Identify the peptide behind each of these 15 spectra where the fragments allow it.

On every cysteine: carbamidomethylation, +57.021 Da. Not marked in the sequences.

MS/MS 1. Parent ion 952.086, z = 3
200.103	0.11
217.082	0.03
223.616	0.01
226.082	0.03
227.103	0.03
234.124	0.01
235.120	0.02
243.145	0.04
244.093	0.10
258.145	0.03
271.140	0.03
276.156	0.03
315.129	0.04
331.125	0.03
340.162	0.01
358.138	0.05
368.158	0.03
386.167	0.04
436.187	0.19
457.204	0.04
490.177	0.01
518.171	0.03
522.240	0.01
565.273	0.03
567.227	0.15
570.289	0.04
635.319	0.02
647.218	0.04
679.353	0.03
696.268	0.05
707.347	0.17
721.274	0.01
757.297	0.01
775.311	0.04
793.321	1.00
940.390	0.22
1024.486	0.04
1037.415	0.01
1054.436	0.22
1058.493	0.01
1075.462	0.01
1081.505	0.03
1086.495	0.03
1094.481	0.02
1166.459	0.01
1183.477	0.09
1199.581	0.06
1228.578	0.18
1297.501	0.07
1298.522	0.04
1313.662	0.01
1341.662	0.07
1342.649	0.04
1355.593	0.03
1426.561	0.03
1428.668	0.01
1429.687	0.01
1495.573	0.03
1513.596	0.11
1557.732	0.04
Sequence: AAGADAIHPGYGFLSENENFPEMCEK
How sure: very strong, 99%
Alternatives: n/a
Formula: C124H180N32O42S2; Matched intensity: 89%; Cleavages seen: 20 of 25; Order not fixed by the main ion series: A1-G3, P9-Y11, E25-K26
Annotation: y6 at 793.32, y7 at 940.39, y8 at 1054.44, y3 at 436.19, b13 at 1228.58, b8 at 707.35, y4 at 567.23, b3 at 200.10, y12 at 1513.60, internal EN at 244.09, y9 at 1183.48, b14 at 1341.66, y5 at 696.27, internal NEN at 358.14, y6-H2O at 775.31, a4 at 243.15, b16 at 1557.73, internal AGAD at 315.13, b7 at 570.29, b6 at 457.20, internal PEMCE at 647.22, b5 at 386.17, b11 at 1024.49, internal PE at 227.10, y2 at 276.16, b12 at 1081.51, y12-H2O at 1495.57, internal EN-H2O at 226.08, y2-H2O at 258.15, b5-H2O at 368.16, y11 at 1426.56, a8 at 679.35, b4 at 271.14, internal SE at 217.08, internal PEMC at 518.17, internal SEN at 331.13, internal HP at 235.12, internal PGYGFL at 635.32, a14 at 1313.66, y8-NH3 at 1037.42, y9-NH3 at 1166.46, y12²⁺ at 757.30

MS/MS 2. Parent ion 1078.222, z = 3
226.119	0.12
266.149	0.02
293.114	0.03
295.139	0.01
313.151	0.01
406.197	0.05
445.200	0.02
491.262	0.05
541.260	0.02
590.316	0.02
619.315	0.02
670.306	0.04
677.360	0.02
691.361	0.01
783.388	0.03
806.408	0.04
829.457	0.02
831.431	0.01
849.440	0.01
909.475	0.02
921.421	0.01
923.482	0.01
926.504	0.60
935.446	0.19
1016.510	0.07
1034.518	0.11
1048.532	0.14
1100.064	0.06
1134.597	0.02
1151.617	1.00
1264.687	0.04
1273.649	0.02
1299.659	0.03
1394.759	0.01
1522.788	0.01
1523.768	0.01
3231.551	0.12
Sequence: YELLATGTGQPPAPQSVEEIPQPPLQQSTR
How sure: strong, 90%
Alternatives: n/a
Formula: C142H226N38O48; Matched intensity: 79%; Cleavages seen: 14 of 29; Order not fixed by the main ion series: Y1-E2, L4-A5, G7-T8, G9-Q10, P11-A13, P14-V17, P21-Q22, P24-L25, Q27-R30
Annotation: y10 at 1151.62, y8 at 926.50, internal QP at 226.12, b10 at 1034.52, b10-H2O at 1016.51, y20²⁺ at 1100.06, y4 at 491.26, b3 at 406.20, y11 at 1264.69, internal PQSVEE at 670.31, b2 at 293.11, b13 at 1299.66, b5 at 590.32, y5 at 619.32, y10-NH3 at 1134.60, y7 at 829.46, internal PPA at 266.15, internal PQSVE at 541.26, y8-NH3 at 909.48, internal PQS-H2O at 295.14, y13 at 1522.79, b6 at 691.36, b8 at 849.44, b8-H2O at 831.43, internal PQS at 313.15

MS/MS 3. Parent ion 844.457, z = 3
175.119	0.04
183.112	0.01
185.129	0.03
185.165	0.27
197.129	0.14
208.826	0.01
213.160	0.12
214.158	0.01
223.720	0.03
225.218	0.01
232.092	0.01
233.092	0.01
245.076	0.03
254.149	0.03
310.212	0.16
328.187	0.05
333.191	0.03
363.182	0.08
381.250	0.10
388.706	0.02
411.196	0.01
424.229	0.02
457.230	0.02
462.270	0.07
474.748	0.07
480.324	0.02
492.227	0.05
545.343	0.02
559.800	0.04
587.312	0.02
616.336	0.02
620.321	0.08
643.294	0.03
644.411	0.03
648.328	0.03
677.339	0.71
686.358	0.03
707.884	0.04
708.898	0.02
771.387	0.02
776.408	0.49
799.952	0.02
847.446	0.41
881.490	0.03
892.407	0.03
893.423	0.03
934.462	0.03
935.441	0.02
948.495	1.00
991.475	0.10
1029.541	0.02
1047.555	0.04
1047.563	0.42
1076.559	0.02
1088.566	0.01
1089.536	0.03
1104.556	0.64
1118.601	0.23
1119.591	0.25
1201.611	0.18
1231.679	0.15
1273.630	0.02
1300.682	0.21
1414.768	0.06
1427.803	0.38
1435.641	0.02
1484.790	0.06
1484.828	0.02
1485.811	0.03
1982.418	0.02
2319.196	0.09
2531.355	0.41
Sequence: LVDEGEKYGIPVLAVTAVGKEMGR
How sure: very strong, 99%
Alternatives: n/a
Formula: C112H187N29O35S; Matched intensity: 87%; Cleavages seen: 20 of 23; Order not fixed by the main ion series: L1-V2, G5-E6, M22-G23
Annotation: y9 at 948.50, y6 at 677.34, b10 at 1104.56, y7 at 776.41, y10 at 1047.56, parent at 2531.36, y8 at 847.45, y14 at 1427.80, a2 at 185.17, y11 at 1118.60, b12 at 1300.68, b11 at 1201.61, internal IPV at 310.21, y12 at 1231.68, internal PV at 197.13, b2 at 213.16, b9 at 991.48, internal PVLA at 381.25, y22 at 2319.20, y3 at 363.18, y5 at 620.32, internal KYGI at 462.27, y9²⁺ at 474.75, b14 at 1484.79, y4 at 492.23, b3 at 328.19, y11²⁺ at 559.80, y1 at 175.12, internal DE at 245.08, b8 at 934.46, b6 at 643.29, internal LA at 185.13, b4 at 457.23, y8²⁺ at 424.23, a10 at 1076.56, y7²⁺ at 388.71, b7 at 771.39, y10-H2O at 1029.54

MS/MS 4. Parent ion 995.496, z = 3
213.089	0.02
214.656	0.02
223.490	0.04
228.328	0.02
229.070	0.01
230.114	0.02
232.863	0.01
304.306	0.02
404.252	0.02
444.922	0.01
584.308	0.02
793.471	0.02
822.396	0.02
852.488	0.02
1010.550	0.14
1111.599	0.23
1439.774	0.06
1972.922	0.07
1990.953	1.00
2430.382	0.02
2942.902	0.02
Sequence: QTNGTVTHFLAGCGTGGTITGTATYLKEK
How sure: weak, 60%
Alternatives: n/a
Annotation: y10 at 1111.60, y9 at 1010.55, y14 at 1439.77, y7 at 852.49, y3 at 404.25, b2 at 230.11, b2-NH3 at 213.09

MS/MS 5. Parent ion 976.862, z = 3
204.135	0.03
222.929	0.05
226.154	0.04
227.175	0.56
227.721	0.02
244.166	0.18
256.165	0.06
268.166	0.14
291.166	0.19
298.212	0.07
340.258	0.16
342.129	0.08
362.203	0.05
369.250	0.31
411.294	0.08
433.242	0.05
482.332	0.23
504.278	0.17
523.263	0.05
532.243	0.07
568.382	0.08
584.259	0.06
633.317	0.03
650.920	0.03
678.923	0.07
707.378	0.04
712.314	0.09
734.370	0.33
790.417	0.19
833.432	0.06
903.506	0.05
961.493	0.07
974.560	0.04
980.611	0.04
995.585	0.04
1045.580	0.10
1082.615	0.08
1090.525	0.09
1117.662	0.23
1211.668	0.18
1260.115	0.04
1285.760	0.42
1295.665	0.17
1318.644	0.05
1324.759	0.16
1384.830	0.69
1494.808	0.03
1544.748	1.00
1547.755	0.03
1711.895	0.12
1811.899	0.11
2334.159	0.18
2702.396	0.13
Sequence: LLIAALGEKAHPAVPEDLEQVTEAAASGK
How sure: very strong, 99%
Alternatives: n/a
Formula: C129H214N34O43; Matched intensity: 76%; Cleavages seen: 20 of 28; Order not fixed by the main ion series: G7-A10, P12-A13, P15-E16, D17-L18, G28-K29
Annotation: y15 at 1544.75, b14 at 1384.83, b2 at 227.18, b13 at 1285.76, y8 at 734.37, internal LIAA at 369.25, b11 at 1117.66, b5 at 482.33, y3 at 291.17, y23 at 2334.16, y6 at 504.28, b3 at 340.26, internal PAV at 268.17, y27 at 2702.40, y18 at 1811.90, y11 at 1090.53, internal PEDLEQ at 712.31, b4 at 411.29, internal PED at 342.13, internal LIA at 298.21, y10 at 961.49, internal PEDLE at 584.26, y9 at 833.43, internal IAA at 256.17, y13 at 1318.64, y4 at 362.20, y5 at 433.24, b10 at 980.61, y7 at 633.32, y2 at 204.14

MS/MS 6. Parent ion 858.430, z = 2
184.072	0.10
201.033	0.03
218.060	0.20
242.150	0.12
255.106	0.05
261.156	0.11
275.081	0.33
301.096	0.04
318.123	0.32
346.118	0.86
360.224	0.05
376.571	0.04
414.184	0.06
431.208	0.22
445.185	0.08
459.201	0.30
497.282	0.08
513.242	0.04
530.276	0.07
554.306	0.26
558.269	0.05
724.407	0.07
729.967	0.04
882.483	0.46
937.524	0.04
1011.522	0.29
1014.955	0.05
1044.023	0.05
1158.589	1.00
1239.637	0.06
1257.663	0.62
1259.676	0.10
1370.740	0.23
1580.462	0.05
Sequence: GCGAIVFEGTGLGHVNK
How sure: very strong, 99%
Alternatives: n/a
Formula: C74H118N22O23S; Matched intensity: 88%; Cleavages seen: 12 of 16; Order not fixed by the main ion series: G1-C2, G9-T10, G11-L12, N16-K17
Annotation: y11 at 1158.59, b4 at 346.12, y12 at 1257.66, y9 at 882.48, b3 at 275.08, a4 at 318.12, b5 at 459.20, y10 at 1011.52, y5 at 554.31, y13 at 1370.74, a5 at 431.21, b2 at 218.06, internal GAI at 242.15, y2 at 261.16, y4 at 497.28, a6 at 530.28, y7 at 724.41, y12-H2O at 1239.64, b6 at 558.27, y3 at 360.22

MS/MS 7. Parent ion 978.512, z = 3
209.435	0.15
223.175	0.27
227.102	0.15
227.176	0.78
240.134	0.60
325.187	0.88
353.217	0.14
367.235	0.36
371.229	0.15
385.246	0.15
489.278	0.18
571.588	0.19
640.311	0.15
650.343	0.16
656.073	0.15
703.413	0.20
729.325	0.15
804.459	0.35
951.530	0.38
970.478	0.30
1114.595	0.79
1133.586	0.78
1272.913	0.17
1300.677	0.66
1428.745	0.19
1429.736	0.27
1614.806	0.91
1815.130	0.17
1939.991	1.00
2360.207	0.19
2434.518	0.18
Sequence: LLGTVGEPINPEVWQWYFTTIGKER
How sure: strong, 90%
Alternatives: n/a
Formula: C138H205N33O38; Matched intensity: 68%; Cleavages seen: 11 of 24; Order not fixed by the main ion series: G3-T4, V5-N10, P11-V13, T20-I21, G22-R25
Annotation: y15 at 1939.99, y12 at 1614.81, internal PIN at 325.19, y9 at 1114.60, b2 at 227.18, y10 at 1300.68, y8 at 951.53, b4-H2O at 367.24, y7 at 804.46, y11+i at 1429.74, y6 at 703.41, y11 at 1428.75, y4 at 489.28, internal LGTV at 371.23, internal PEVWQ at 640.31, b4 at 385.25, internal EP at 227.10

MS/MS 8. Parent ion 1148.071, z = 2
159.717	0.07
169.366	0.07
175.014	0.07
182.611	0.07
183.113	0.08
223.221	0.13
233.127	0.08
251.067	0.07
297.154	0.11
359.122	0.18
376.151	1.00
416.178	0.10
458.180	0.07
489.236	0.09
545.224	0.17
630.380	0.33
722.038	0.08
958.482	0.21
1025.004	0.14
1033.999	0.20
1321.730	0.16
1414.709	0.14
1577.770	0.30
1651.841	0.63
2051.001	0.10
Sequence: SVDNEVGDGTTSSVVFAGALLEK
How sure: weak, 60%
Alternatives: n/a
Annotation: y17 at 1651.84, y6 at 630.38, b5 at 545.22, y13 at 1321.73, b4 at 416.18

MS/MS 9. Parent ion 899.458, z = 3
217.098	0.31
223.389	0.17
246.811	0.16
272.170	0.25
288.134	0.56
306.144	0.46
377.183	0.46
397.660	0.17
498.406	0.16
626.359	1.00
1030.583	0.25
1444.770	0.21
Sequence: FSAAIDFENEKLSVDFGSLPEKPR
How sure: strong, 90%
Alternatives: n/a
Formula: C122H186N30O39; Matched intensity: 84%; Cleavages seen: 6 of 23; Order not fixed by the main ion series: F1-A3, I5-K11, L12-D15, F16-L19, P20-K22, P23-R24
Annotation: y5 at 626.36, b3-H2O at 288.13, b4 at 377.18, b3 at 306.14, b2-H2O at 217.10, y2 at 272.17, y9 at 1030.58, y13 at 1444.77

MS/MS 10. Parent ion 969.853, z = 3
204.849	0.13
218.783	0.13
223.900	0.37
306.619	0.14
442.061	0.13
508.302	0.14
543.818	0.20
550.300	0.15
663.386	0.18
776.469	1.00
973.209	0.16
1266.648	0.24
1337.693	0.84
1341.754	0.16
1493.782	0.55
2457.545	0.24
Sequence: LAIHDLLPAAAAGEAGVALDMVWEAFKK
How sure: strong, 90%
Alternatives: n/a
Formula: C134H211N33O37S; Matched intensity: 69%; Cleavages seen: 8 of 27; Order not fixed by the main ion series: L1-D5, P8-A10, A12-A15, G16-V17, L19-K28
Annotation: b7 at 776.47, y11 at 1337.69, y13 at 1493.78, y10 at 1266.65, b11²⁺ at 543.82, b6 at 663.39, b5 at 550.30, b10²⁺ at 508.30

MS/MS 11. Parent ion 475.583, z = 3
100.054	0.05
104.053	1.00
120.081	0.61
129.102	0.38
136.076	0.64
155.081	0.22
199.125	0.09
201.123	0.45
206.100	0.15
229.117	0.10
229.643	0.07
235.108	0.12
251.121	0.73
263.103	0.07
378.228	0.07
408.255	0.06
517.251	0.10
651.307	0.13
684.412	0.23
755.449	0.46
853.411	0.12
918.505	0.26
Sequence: MFDLYANVRPAK
How sure: strong, 90%
Alternatives: n/a
Formula: C65H101N17O17S; Matched intensity: 84%; Cleavages seen: 3 of 11; Order not fixed by the main ion series: M1-L4, N7-K12
Annotation: imm M at 104.05, a2 at 251.12, imm Y at 136.08, imm F at 120.08, y7 at 755.45, y2-NH3 at 201.12, y1-H2O at 129.10, y8 at 918.51, y6 at 684.41, internal YA at 235.11, internal DL at 229.12, y7²⁺ at 378.23, internal FD at 263.10

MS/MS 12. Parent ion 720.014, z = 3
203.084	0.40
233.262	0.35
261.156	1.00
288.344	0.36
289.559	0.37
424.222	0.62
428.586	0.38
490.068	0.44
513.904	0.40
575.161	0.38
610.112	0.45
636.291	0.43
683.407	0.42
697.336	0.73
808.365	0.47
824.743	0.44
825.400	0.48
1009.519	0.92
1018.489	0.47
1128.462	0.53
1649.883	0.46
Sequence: AGNASLEEFVMALQCLYNK
How sure: strong, 90%
Alternatives: n/a
Formula: C94H148N24O30S2; Matched intensity: 48%; Cleavages seen: 6 of 18; Order not fixed by the main ion series: A1-V10, A12-L13, C15-L16, N18-K19
Annotation: y2 at 261.16, y8 at 1009.52, y5 at 697.34, y3 at 424.22, y6 at 825.40, y6-NH3 at 808.37, b10 at 1018.49, internal MA at 203.08

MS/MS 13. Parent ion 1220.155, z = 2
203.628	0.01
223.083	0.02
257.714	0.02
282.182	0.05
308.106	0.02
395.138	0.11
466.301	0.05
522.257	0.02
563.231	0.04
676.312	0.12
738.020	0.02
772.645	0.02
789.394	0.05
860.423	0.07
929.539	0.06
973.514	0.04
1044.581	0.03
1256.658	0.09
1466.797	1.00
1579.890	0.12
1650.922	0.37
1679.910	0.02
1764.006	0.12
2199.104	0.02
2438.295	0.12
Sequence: CFSPALIALPLPDDKLTVGAANR
How sure: strong, 90%
Alternatives: n/a
Formula: C109H179N29O32S; Matched intensity: 90%; Cleavages seen: 10 of 22; Order not fixed by the main ion series: C1-F2, P4-A5, P10-L11, P12-D13, K15-R23
Annotation: y14 at 1466.80, y16 at 1650.92, y15 at 1579.89, b6 at 676.31, y17 at 1764.01, b3 at 395.14, y12 at 1256.66, b8 at 860.42, y9 at 929.54, internal PALIA at 466.30, b7 at 789.39, internal PAL at 282.18, b5 at 563.23, b9 at 973.51, y10 at 1044.58, b2 at 308.11

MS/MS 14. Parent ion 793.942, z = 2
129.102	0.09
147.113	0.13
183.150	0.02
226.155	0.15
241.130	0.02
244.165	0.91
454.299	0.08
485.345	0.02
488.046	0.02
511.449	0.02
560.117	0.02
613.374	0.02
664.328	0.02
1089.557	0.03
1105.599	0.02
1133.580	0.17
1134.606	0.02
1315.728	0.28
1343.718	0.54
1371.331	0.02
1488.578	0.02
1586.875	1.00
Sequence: TRLIESSASSTPLPK
How sure: strong, 90%
Alternatives: n/a
Formula: C68H119N19O24; Matched intensity: 94%; Cleavages seen: 3 of 14; Order not fixed by the main ion series: T1-T11, P12-L13
Annotation: parent at 1586.88, y2 at 244.17, b13 at 1343.72, a13 at 1315.73, b11 at 1133.58, y2-H2O at 226.16, y1 at 147.11, y1-H2O at 129.10, y4 at 454.30, b2-NH3 at 241.13

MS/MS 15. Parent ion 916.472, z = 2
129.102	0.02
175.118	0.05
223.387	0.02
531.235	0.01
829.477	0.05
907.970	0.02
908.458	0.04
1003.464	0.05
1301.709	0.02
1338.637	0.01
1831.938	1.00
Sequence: RNMEFPLDELVALER
How sure: weak, 60%
Alternatives: n/a
Annotation: parent at 1831.94, y7 at 829.48, y1 at 175.12, b8 at 1003.46, y11 at 1301.71, b4 at 531.24

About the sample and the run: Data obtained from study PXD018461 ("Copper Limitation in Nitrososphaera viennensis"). Species sampled: Nitrososphaera viennensis EN76. Cleaved with trypsin. Mass spectrometer used: Q Exactive Plus. Processing: isotope clusters collapsed and converted to charge 1; other peaks left as measured.